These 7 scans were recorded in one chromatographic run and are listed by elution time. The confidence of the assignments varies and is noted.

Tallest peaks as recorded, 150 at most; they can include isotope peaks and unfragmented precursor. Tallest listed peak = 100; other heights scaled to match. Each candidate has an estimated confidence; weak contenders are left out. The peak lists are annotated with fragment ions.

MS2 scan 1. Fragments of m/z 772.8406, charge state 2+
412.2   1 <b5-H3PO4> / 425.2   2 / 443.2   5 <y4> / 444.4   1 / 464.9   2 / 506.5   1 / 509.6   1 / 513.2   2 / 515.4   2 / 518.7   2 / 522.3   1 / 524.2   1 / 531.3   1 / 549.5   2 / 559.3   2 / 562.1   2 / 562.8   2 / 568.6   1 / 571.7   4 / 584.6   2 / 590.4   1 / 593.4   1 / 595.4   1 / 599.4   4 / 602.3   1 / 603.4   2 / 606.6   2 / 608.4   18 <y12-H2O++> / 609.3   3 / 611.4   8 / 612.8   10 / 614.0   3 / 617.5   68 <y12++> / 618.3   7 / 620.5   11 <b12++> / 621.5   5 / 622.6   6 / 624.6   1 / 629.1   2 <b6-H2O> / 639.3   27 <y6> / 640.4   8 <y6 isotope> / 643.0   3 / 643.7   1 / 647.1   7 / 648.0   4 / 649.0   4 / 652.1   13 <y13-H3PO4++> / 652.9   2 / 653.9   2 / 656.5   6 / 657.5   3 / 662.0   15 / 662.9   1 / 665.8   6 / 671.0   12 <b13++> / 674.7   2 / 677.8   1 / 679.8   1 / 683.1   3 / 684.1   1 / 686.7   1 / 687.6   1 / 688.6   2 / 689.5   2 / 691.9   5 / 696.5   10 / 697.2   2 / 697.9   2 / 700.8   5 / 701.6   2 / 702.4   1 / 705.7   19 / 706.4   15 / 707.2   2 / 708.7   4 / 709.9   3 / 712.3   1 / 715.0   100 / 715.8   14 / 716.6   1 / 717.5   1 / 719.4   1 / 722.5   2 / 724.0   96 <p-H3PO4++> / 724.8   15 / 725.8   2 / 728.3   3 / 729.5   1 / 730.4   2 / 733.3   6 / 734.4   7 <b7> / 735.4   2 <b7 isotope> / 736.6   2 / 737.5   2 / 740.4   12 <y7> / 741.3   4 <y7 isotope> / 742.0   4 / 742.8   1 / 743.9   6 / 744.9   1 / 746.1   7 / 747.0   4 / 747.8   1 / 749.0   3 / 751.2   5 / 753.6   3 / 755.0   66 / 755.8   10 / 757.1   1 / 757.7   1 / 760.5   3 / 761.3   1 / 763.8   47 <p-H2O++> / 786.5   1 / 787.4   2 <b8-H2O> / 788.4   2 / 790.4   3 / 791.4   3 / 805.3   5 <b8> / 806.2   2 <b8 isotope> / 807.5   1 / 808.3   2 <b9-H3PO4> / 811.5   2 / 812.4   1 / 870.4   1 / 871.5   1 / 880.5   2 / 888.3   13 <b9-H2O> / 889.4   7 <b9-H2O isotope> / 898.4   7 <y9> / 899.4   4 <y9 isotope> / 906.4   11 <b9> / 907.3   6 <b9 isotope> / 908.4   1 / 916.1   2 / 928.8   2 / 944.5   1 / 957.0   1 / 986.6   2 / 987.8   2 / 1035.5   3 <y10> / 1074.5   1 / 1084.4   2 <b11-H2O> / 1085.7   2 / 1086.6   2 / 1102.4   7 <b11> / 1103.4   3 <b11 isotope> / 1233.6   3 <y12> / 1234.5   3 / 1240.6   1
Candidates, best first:
1) GSS(+79.97)PTHSATPVHTSV 98%

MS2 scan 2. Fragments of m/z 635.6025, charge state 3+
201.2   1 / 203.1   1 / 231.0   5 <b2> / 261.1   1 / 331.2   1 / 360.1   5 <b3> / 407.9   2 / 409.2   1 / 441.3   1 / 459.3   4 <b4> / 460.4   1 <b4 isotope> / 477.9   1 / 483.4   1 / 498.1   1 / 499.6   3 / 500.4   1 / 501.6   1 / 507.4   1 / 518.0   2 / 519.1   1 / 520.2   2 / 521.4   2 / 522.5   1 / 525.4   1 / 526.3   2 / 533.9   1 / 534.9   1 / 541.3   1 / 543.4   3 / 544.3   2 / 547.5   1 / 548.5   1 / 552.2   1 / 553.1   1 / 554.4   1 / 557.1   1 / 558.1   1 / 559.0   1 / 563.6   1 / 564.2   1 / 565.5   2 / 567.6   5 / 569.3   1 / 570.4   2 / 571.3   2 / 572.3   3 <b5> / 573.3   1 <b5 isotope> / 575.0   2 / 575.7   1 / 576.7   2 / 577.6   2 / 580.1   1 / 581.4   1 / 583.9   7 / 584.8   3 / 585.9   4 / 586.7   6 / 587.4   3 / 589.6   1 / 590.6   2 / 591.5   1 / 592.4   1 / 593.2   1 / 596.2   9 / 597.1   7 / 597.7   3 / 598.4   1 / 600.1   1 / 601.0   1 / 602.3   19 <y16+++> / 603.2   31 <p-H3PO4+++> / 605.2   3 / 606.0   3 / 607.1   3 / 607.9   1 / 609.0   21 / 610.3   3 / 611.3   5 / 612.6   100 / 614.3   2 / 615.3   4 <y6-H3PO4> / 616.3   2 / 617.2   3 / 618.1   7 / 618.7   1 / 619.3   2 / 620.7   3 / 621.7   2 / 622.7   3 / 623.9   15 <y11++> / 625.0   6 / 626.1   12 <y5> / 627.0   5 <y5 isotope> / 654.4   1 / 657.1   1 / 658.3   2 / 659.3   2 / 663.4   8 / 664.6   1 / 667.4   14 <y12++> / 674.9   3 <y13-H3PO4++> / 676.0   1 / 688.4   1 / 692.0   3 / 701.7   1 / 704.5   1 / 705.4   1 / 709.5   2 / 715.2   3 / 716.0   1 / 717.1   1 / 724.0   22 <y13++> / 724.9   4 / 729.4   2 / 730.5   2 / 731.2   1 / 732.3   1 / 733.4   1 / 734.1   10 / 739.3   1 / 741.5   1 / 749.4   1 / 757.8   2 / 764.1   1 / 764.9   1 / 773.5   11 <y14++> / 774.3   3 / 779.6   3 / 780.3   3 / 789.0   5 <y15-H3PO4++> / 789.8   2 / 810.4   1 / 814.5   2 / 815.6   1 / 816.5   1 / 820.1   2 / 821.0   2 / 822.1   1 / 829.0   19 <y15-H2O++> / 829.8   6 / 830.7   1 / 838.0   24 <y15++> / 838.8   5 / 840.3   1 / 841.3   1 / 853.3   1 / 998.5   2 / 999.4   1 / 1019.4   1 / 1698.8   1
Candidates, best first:
1) TEEVLSPDGS(+79.97)PSKS(+79.97)PSK 45%
2) TEEVLS(+79.97)PDGSPSKS(+79.97)PSK 25%
3) TEEVLSPDGS(+79.97)PSKSPS(+79.97)K 15%
4) TEEVLS(+79.97)PDGSPSKSPS(+79.97)K 5%

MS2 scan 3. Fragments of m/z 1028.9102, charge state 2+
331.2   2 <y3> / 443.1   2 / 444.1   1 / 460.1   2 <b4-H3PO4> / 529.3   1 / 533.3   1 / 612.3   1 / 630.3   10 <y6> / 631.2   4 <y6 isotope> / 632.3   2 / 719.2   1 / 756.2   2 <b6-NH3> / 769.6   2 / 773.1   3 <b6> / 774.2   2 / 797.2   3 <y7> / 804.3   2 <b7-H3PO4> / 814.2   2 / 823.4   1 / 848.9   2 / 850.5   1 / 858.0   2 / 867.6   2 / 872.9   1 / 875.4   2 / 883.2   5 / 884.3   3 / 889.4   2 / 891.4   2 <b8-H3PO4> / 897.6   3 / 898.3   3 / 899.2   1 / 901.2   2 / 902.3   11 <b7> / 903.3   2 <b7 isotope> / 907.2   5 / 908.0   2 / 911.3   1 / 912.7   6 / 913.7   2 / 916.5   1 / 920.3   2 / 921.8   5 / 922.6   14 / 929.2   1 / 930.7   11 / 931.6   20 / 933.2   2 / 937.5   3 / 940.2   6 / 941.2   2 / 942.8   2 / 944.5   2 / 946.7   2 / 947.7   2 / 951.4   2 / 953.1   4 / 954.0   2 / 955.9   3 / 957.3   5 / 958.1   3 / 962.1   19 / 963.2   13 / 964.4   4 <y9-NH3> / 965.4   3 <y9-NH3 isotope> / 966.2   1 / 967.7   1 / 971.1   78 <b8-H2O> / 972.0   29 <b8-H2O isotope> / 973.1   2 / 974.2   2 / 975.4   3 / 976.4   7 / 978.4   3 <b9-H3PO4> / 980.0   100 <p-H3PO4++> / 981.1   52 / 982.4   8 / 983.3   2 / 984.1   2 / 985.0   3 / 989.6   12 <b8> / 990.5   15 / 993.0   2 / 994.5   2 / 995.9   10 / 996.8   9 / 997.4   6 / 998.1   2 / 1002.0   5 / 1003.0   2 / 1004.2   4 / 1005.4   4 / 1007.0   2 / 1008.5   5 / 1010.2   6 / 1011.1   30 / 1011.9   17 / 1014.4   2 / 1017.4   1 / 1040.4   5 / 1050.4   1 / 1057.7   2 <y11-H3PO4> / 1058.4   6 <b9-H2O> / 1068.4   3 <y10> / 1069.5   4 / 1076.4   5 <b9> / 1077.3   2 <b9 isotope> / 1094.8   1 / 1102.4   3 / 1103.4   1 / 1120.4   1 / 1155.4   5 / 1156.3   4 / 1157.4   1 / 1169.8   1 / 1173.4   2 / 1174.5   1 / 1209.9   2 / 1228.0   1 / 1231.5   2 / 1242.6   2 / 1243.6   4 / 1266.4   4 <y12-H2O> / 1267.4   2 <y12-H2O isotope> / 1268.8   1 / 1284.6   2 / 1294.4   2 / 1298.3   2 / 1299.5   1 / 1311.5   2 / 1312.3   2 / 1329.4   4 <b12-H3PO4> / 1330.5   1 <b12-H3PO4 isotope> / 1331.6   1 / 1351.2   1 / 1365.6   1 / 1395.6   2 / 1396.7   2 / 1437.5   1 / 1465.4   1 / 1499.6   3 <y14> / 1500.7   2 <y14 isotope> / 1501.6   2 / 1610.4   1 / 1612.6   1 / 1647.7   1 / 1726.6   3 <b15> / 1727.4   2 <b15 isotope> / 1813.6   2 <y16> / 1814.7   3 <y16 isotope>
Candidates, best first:
1) KDS(+79.97)FSQESSPSS(+79.97)PSDLAK 80%
2) KDS(+79.97)FSQESSPS(+79.97)SPSDLAK 10%
3) KDSFS(+79.97)QESSPSS(+79.97)PSDLAK 5%

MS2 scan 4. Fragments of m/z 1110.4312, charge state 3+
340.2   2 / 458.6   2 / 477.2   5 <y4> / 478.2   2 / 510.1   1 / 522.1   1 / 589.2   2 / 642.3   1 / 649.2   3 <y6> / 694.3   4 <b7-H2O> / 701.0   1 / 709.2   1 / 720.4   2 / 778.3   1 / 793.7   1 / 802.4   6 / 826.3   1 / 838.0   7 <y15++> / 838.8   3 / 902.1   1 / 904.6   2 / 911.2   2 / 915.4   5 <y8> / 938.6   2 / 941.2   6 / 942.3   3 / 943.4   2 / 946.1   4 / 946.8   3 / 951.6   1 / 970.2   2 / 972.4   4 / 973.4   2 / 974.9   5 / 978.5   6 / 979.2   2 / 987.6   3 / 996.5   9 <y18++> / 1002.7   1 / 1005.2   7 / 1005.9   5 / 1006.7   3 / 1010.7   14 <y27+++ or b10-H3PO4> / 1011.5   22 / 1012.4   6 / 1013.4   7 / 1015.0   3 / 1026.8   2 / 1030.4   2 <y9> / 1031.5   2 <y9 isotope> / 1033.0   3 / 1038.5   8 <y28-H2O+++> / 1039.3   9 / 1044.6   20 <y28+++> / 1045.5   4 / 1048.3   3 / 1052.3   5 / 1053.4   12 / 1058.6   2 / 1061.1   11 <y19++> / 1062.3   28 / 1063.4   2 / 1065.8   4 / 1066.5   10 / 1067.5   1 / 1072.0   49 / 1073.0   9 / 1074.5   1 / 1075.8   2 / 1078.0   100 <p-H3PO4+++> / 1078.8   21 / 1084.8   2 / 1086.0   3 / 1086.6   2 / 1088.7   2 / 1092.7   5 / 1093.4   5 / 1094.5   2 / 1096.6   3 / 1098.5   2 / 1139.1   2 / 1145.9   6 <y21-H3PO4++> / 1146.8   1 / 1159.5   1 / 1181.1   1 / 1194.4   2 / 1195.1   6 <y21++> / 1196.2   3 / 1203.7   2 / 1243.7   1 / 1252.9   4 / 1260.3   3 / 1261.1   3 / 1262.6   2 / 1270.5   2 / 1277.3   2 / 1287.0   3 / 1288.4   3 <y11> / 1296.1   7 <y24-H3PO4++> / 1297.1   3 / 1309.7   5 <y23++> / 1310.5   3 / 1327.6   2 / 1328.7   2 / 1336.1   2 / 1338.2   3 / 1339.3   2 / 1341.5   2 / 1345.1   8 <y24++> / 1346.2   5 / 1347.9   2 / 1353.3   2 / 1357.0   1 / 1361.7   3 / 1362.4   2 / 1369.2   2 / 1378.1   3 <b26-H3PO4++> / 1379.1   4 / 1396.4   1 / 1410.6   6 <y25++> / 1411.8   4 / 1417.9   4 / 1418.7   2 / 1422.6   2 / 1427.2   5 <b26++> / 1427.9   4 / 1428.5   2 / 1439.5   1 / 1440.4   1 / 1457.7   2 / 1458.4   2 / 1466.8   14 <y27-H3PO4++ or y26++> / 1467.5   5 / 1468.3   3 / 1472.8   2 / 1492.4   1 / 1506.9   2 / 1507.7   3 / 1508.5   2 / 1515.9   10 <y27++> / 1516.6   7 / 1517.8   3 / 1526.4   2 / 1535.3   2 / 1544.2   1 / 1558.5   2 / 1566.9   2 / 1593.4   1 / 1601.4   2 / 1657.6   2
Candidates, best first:
1) TPTPLMANDS(+79.97)TETSEAGEEEEDHEGDSENK 65%
2) TPTPLMANDST(+79.97)ETSEAGEEEEDHEGDSENK 20%
3) TPTPLMANDSTET(+79.97)SEAGEEEEDHEGDSENK 5%

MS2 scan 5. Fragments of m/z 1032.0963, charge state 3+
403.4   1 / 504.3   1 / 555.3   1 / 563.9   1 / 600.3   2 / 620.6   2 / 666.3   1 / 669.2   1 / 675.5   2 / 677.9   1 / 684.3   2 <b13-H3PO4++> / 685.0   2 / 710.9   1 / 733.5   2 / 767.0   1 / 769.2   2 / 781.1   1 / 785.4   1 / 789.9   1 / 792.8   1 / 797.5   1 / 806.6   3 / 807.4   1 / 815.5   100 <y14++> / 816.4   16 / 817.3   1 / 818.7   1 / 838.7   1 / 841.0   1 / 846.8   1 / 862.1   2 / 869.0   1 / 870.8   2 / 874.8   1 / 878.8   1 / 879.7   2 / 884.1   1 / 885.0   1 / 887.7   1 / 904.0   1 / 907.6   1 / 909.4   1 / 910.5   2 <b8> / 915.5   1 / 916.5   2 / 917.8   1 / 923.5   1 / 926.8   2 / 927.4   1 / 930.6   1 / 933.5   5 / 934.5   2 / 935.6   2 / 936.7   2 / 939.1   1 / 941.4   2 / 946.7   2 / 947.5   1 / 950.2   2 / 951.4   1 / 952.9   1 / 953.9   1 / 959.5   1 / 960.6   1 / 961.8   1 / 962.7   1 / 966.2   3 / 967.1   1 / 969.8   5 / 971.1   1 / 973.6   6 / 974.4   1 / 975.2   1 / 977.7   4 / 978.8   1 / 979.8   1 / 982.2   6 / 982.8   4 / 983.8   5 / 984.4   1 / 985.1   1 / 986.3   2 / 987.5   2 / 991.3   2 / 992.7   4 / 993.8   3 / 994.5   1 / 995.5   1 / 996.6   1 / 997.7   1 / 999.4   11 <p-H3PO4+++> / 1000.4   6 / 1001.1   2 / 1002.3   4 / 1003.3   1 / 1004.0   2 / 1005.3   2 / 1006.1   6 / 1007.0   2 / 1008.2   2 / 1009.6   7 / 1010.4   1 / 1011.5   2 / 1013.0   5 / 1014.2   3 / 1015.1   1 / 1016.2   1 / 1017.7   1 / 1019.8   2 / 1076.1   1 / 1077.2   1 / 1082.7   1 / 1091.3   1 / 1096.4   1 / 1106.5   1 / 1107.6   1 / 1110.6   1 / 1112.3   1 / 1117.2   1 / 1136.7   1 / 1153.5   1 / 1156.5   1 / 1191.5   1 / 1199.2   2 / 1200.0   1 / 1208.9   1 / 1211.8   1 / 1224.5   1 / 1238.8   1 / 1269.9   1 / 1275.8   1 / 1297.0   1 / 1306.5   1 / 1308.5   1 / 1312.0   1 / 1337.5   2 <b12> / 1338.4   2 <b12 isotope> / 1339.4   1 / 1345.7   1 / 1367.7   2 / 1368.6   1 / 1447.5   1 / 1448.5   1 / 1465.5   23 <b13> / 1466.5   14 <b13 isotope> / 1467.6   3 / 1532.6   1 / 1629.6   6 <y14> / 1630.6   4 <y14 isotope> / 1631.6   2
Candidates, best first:
1) TSRGS(+79.97)EPDDAQLQPPEDDDVNEDTVER 40%
2) TS(+79.97)RGSEPDDAQLQPPEDDDVNEDTVER 35%
3) T(+79.97)SRGSEPDDAQLQPPEDDDVNEDTVER 15%

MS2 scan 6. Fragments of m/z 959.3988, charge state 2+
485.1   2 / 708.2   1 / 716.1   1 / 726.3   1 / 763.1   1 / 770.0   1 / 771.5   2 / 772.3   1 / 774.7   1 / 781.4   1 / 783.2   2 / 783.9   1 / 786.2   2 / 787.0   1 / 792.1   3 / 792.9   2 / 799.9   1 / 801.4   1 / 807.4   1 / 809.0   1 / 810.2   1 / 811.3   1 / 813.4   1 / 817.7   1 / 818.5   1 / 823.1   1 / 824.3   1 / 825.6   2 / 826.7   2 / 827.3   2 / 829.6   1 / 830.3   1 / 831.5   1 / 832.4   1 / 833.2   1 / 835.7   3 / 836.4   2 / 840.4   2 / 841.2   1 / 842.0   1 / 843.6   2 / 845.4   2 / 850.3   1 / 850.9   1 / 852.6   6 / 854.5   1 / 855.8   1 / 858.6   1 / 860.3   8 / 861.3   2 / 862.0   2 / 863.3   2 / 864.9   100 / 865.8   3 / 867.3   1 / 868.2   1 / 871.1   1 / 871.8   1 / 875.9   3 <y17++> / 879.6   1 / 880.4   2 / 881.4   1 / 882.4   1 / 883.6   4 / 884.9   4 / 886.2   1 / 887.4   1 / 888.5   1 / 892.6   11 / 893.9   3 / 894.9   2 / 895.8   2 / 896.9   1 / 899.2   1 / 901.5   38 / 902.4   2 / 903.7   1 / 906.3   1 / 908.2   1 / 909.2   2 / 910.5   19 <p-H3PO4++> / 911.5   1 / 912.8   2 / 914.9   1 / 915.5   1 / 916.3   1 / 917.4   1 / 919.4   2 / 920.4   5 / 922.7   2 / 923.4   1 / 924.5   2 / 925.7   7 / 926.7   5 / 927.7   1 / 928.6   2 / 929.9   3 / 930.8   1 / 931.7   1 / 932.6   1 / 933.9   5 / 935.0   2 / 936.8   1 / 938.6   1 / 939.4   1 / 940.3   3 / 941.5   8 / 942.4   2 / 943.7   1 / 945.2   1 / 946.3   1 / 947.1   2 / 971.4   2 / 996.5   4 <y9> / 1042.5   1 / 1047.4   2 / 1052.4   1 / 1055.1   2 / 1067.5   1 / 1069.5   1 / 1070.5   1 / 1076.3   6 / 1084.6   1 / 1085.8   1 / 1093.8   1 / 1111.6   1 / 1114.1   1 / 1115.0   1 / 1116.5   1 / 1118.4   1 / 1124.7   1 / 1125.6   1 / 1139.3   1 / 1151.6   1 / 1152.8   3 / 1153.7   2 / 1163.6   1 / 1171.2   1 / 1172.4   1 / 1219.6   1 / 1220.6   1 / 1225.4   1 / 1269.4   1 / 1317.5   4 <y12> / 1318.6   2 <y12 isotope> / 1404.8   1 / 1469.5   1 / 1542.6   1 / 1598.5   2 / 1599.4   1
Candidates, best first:
1) S(+79.97)ATSSSPGS(+79.97)PLHSLETSL 20%
2) SATS(+79.97)SSPGS(+79.97)PIHSLETSL 10%
3) SATSSS(+79.97)PGSPIHS(+79.97)LETSL 10%
4) S(+79.97)ATSSSPGS(+79.97)PIHSLETSL 5%

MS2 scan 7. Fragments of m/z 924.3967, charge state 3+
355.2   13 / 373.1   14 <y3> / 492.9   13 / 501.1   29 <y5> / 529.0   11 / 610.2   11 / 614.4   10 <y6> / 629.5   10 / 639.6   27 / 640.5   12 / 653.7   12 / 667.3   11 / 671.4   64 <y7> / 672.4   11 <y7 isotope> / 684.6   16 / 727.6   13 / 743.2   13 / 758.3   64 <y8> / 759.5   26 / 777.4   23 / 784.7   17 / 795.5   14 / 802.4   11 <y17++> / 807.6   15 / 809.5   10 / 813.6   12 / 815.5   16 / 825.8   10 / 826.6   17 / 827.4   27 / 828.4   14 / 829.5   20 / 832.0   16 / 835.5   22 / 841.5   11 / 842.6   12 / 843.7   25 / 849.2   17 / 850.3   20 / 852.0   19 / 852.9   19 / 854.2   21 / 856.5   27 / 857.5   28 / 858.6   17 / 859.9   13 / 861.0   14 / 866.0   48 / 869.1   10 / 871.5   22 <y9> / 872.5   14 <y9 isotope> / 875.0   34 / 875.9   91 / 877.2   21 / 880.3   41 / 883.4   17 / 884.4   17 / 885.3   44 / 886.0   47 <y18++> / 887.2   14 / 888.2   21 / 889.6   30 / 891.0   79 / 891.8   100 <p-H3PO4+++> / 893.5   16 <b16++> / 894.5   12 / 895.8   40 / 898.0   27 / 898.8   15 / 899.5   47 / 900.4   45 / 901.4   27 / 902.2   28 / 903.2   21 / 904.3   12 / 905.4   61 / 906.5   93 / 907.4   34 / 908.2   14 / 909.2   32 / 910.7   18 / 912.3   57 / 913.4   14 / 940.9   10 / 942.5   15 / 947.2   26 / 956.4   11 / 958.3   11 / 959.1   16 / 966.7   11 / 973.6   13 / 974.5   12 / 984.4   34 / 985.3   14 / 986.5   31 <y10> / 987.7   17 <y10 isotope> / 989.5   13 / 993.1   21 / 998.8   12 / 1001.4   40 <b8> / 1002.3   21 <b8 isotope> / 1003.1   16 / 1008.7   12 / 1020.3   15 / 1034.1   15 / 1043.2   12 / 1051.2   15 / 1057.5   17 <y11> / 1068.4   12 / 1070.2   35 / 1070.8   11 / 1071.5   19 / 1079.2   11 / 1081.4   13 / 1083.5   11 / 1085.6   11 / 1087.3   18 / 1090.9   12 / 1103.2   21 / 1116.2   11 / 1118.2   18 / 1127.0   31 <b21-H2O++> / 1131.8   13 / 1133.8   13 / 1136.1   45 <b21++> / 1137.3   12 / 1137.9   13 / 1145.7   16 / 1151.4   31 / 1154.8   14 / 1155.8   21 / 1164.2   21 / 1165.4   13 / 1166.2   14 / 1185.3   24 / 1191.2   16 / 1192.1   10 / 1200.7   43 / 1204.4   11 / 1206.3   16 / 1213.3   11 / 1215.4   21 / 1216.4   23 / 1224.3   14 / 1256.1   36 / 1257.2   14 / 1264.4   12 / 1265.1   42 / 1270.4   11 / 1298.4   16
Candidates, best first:
1) NFTFNDDFS(+79.97)PSSTSSADLSGLGAEPK 45%
2) NFTFNDDFSPSS(+79.97)TSSADLSGLGAEPK 15%
3) NFTFNDDFSPS(+79.97)STSSADLSGLGAEPK 15%
4) NFTFNDDFSPSSTS(+79.97)SADLSGLGAEPK 10%

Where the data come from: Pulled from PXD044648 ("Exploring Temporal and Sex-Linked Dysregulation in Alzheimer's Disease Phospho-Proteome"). Species of origin: Mus musculus. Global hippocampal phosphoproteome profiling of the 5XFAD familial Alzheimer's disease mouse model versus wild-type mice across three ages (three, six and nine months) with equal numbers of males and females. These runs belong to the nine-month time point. Sample details: material: hippocampus; time: 9 months of age; extract: TiO2-enriched phosphopeptides. The protease here was trypsin. Acquisition: CID on LTQ Orbitrap Elite. Fragment tolerance: 0.5 m/z.